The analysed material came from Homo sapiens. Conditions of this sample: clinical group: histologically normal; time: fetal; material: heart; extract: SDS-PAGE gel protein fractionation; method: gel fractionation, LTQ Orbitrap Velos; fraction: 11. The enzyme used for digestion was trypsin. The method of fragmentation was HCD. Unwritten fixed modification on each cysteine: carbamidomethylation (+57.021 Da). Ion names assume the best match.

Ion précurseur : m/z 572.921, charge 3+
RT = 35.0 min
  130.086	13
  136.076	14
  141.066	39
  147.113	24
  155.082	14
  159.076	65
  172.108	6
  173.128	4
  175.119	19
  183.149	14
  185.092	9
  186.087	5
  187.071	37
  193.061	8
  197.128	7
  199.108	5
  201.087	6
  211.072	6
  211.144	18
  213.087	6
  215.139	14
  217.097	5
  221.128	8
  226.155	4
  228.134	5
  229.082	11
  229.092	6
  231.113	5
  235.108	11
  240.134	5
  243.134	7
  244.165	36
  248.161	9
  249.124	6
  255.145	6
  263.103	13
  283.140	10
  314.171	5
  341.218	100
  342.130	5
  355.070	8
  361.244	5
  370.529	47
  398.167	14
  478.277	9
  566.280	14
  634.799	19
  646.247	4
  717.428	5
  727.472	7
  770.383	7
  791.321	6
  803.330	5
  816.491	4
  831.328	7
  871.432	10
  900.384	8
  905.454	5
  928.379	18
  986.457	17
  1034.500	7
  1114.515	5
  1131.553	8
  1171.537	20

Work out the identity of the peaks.
m/z 147.113: y1 +K
m/z 244.165: y2 +P
m/z 341.218: y3 +P
m/z 478.277: y4 +H
m/z 770.383: y6 +YQ[Deamidated]
m/z 871.432: y7 +T
m/z 986.457: y8 +D
m/z 1114.515: y9 +Q
m/z 1171.537: y10 +G
m/z 634.799: y11++ +P
m/z 187.071: b2 +GE
m/z 130.086: y1-NH3
m/z 226.155: y2-H2O
m/z 159.076: a2
m/z 155.082: PG internal
m/z 185.092: DP-CO internal
m/z 186.087: GQ internal
m/z 213.087: DP internal
m/z 235.108: FD-CO internal
m/z 263.103: FD internal
m/z 283.140: PGQ internal
m/z 398.167: DPGQ internal
m/z 136.076: immonium Y

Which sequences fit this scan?
1. GEFDPGQDTYQ[Deamidated]HPPK (prob. 99%)